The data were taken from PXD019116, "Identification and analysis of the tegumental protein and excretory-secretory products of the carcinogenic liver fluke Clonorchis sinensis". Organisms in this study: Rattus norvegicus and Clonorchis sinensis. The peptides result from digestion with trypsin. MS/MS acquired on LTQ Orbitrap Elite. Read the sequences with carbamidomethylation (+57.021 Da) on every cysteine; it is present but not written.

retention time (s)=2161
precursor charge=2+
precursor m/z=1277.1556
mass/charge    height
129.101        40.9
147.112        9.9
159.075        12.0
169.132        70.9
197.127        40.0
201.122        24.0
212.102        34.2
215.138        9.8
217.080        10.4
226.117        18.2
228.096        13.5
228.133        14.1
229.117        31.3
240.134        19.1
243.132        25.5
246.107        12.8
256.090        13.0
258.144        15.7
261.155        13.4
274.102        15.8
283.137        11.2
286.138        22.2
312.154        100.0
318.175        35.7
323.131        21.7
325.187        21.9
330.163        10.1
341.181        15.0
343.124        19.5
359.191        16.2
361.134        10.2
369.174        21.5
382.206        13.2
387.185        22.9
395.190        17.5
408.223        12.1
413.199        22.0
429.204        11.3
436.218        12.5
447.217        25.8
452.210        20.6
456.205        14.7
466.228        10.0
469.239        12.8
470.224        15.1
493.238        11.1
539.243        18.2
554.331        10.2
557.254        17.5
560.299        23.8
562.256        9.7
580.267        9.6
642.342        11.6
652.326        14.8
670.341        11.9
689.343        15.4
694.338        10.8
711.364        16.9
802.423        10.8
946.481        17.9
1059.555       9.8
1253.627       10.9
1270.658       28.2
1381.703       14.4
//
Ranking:
- LDGTPVDTGSLVQPNLGSLELEGNK	high, 99%
Modified residues: none
Formula: C109H181N29O41
Calculated mass: 2552.2970 Da
Precursor mass error: -0.1 ppm
Explained intensity: 58%
Backbone bonds with an ion: 13 of 24
Stretches of unproven order: L1-D2, P5-Q13, P14-N15, G17-S18
Ion assignments: y1 = 147.11, y2 = 261.16, y3 = 318.18, y4 = 447.22, y5 = 560.30, y6 = 689.34, y7 = 802.42, y9 = 946.48, y10 = 1059.56, y12 = 1270.66, b2 = 229.12, b3 = 286.14, b4 = 387.19, y1-18 = 129.10, y4-18 = 429.20, y12-17 = 1253.63, y13-17 = 1381.70, b4-18 = 369.17, b5-18 = 466.23, a2 = 201.12, a3 = 258.14, a4 = 359.19, int. TGS-18 = 228.10, int. TGS = 246.11, int. DGT-18 = 256.09, int. DGT = 274.10, int. PVD = 312.15, int. VQP = 325.19, int. SLE = 330.16, int. DTGS = 361.13, int. PNLG = 382.21, int. TPVD = 413.20, int. PNLGS = 469.24, int. PVDTG = 470.22, int. PVDTGS = 557.25